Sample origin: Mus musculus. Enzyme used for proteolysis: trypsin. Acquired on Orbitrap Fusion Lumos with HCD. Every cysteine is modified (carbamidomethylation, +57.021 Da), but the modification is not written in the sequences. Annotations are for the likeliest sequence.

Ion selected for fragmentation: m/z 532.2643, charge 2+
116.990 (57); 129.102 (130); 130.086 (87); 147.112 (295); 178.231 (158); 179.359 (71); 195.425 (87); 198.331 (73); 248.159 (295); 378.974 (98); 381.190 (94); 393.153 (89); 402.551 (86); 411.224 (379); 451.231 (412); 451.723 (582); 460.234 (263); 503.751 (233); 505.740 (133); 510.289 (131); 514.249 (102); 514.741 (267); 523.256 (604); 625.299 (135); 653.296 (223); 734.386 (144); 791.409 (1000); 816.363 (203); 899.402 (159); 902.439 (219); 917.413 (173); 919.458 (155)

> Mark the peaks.
129.102: y1-H2O | 130.086: y1-NH3 | 147.112: y1 | 248.159: y2 | 381.190: internal-GSHV | 411.224: y3 | 451.231: y8-H2O++ | 451.723: y8-NH3++ | 460.234: y8++ | 503.751: y9++ | 510.289: y4 | 523.256: precursor-H2O++ | 653.296: b7 | 734.386: y6 | 791.409: y7 | 816.363: b8 | 899.402: b9-H2O | 902.439: y8-NH3 | 917.413: b9 | 919.458: y8

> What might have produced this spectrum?
#1 GSQGSHVYTK (99%)